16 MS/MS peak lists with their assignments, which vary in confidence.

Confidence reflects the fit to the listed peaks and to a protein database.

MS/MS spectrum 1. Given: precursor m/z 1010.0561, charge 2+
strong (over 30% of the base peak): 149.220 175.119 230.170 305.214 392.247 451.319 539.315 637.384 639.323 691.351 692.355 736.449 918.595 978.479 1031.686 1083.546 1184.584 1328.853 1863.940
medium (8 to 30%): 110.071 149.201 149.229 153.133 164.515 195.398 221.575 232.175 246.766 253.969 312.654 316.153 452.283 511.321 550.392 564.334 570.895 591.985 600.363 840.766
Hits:
  (+304.21)-SFPQGFDTVVGEK(+304.21) (95%)
Intensity explained: 37%
Bonds covered: 7 of 12
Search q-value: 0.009
Protein's organism: Mus musculus
Explained peaks: {"305.21": "tag ion", "316.15": "internal DTV", "392.25": "b1", "451.32": "y1", "511.32": "a2", "539.32": "b2", "637.38": "y3", "736.45": "y4", "1083.55": "b7", "1184.58": "b8"}

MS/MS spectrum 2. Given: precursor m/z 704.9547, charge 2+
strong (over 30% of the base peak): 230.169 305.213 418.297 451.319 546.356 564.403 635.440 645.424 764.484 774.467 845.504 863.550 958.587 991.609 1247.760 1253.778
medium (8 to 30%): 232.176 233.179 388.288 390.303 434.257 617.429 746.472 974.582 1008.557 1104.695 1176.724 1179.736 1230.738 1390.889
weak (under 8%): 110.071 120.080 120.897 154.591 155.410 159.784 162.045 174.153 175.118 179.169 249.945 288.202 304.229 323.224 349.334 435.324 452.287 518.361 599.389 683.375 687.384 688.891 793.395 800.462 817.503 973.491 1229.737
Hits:
  (+42.01)-K(+304.21)AVEALK(+304.21) (75%)
Explained peaks: {"305.21": "tag ion", "451.32": "y1", "518.36": "a2", "546.36": "b2", "564.40": "y2", "617.43": "a3", "635.44": "y3", "645.42": "b3", "746.47": "y4-H2O", "764.48": "y4", "774.47": "b4", "817.50": "a5", "845.50": "b5", "863.55": "y5", "958.59": "b6"}

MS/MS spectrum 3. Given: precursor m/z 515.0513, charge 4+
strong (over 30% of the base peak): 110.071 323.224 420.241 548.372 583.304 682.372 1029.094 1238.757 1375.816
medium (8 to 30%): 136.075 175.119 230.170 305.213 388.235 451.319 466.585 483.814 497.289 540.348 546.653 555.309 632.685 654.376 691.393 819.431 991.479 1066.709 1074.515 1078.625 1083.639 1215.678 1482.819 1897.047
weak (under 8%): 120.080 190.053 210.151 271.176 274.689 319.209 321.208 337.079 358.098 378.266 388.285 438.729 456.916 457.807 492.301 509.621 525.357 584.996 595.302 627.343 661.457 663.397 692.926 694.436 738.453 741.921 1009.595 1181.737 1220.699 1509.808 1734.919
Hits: unassigned

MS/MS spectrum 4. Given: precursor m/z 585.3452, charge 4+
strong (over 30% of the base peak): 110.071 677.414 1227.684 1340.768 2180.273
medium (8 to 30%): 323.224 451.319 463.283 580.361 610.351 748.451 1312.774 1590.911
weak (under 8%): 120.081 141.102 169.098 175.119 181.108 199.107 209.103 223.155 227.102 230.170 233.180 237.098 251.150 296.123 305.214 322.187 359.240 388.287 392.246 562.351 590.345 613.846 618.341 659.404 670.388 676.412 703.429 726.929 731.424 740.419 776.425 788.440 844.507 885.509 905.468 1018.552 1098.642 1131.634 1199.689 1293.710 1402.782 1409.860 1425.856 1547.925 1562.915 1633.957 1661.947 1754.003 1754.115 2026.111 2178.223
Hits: unidentified

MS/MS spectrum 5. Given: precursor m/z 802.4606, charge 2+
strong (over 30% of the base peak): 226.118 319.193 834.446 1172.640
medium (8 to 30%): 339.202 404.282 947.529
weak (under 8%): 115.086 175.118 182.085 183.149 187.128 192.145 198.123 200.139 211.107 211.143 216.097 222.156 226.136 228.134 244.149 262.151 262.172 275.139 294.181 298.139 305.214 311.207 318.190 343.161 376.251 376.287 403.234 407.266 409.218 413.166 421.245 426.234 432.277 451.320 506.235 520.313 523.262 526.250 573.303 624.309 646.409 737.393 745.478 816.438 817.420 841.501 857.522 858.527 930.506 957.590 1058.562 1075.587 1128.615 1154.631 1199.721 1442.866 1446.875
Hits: no peptide assigned

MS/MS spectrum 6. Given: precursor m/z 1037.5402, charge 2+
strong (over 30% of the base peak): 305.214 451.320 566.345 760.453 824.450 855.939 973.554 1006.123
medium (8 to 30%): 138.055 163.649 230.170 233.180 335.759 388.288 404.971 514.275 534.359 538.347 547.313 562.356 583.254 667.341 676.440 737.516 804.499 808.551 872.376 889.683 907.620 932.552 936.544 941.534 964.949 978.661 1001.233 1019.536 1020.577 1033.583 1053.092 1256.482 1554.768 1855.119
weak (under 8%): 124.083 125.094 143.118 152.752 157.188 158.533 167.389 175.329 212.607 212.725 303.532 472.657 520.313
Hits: no confident match

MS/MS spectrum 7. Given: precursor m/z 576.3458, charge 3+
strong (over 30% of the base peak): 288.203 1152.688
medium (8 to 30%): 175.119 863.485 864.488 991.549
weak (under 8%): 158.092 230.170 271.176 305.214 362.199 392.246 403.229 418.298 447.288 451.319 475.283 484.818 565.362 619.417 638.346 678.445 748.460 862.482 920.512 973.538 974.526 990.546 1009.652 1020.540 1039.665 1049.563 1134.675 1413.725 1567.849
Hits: no reliable match

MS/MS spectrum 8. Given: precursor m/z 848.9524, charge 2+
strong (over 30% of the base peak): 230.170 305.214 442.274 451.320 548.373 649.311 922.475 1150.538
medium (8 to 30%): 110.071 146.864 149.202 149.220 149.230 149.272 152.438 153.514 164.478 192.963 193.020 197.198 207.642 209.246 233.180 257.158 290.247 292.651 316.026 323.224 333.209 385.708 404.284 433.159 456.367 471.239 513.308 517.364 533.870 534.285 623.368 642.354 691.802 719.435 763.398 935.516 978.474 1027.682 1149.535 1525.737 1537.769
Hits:
  (+304.21)-NDDITDGNPK(+304.21) (80%)
Explained peaks: {"305.21": "tag ion", "451.32": "y1", "534.29": "b2", "548.37": "y2", "649.31": "b3", "719.44": "y4", "935.52": "y6", "978.47": "b6", "1149.54": "b8"}

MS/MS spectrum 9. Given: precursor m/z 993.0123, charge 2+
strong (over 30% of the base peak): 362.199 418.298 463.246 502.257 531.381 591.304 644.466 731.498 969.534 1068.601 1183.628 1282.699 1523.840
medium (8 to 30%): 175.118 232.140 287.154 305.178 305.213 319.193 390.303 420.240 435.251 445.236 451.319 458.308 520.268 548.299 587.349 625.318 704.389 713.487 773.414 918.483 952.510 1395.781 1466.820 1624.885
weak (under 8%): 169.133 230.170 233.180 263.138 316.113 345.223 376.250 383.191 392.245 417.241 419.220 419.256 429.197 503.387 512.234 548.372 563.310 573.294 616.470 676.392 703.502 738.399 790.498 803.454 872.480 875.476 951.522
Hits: no reliable match

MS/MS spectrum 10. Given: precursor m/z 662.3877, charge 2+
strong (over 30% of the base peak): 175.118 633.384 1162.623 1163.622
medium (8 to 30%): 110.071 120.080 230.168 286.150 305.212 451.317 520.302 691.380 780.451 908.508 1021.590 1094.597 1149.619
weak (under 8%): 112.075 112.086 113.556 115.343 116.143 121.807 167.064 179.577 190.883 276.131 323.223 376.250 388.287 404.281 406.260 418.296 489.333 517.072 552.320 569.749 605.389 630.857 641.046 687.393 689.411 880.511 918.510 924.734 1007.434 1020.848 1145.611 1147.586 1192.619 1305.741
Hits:
  (+304.21)-TNIFQIQR (90%)
Intensity explained: 37%
Bonds covered: 7 of 7
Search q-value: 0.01
Protein's organism: Mus musculus
Explained peaks: {"112.09": "R-NH3 immonium", "120.08": "F immonium", "175.12": "y1", "286.15": "y2-NH3", "305.21": "tag ion", "406.26": "b1", "520.30": "b2", "605.39": "a3", "633.38": "b3", "691.38": "y5", "780.45": "b4", "880.51": "a5", "908.51": "b5", "918.51": "y7", "1021.59": "b6"}

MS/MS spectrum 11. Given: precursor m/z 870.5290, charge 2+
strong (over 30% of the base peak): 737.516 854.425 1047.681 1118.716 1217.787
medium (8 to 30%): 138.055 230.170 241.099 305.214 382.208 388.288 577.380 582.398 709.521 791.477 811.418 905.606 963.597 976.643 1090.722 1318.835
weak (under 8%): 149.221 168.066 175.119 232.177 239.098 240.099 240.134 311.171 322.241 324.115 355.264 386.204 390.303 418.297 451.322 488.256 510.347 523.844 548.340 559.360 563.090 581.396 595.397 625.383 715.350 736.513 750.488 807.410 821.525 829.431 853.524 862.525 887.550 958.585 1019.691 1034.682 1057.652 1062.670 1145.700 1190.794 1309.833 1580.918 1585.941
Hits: no confident match

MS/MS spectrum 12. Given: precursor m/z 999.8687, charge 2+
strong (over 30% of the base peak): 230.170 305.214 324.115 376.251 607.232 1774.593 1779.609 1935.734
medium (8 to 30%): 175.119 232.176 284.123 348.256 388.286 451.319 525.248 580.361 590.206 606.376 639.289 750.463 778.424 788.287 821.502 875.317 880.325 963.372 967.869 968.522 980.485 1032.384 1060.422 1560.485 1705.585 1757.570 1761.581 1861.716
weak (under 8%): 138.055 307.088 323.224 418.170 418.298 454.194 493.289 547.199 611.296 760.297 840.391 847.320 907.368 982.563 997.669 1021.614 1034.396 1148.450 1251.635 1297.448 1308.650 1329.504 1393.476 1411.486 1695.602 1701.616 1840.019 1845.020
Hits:
  [+304.2071]-AC[+45.9877]NC[+45.9877]SPM[+15.9949]GSEPGEC[+45.9877]R (90%)
Protein's organism: Mus musculus
Explained peaks: {"175.12": "y1", "284.12": "internal EPG", "305.21": "tag ion", "307.09": "y2-NH3", "324.12": "y2", "348.26": "a1", "376.25": "b1", "525.25": "b2", "590.21": "y5-NH3", "607.23": "y5", "611.30": "a3", "639.29": "b3", "760.30": "a4", "788.29": "b4", "847.32": "a5", "875.32": "b5", "880.33": "y8", "967.87": "parent-CH4SO 2+", "1060.42": "y10-CH4SO"}

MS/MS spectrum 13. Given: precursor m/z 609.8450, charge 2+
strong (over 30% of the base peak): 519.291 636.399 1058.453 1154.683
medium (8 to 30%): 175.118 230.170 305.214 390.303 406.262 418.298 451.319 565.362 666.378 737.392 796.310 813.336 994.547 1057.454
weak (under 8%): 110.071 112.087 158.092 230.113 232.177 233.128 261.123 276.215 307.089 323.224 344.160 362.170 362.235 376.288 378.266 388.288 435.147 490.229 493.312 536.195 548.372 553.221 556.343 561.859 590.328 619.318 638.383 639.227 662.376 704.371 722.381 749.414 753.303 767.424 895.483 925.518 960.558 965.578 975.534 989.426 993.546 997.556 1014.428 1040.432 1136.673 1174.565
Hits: none found

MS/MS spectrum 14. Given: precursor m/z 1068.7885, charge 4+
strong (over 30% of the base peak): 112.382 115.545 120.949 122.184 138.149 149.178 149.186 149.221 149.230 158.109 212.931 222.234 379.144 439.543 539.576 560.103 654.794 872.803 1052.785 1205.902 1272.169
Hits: unidentified

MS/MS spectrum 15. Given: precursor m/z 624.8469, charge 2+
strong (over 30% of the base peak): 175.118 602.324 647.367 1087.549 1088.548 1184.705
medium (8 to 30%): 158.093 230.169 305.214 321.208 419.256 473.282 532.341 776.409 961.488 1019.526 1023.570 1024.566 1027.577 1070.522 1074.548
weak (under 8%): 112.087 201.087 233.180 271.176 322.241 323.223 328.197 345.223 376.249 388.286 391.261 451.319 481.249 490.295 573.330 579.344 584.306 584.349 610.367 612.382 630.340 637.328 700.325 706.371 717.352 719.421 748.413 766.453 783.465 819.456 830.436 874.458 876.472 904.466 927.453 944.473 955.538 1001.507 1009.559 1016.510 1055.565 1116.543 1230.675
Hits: none found

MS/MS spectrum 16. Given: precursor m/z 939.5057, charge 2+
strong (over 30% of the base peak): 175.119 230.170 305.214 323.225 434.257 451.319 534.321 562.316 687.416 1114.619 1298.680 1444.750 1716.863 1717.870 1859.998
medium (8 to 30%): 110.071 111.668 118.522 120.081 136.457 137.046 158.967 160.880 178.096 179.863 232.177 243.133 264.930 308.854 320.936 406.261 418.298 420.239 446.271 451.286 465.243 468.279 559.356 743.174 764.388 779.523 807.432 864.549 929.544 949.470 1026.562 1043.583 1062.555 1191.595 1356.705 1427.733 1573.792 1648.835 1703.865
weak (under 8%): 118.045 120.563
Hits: none found

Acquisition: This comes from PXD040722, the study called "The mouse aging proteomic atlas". Sample species: Mus musculus. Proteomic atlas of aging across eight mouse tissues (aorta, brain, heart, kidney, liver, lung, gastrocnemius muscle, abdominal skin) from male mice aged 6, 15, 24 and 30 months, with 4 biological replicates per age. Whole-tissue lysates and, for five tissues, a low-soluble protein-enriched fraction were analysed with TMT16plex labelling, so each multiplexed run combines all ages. The digest was prepared with trypsin. The instrument was Orbitrap Fusion Lumos.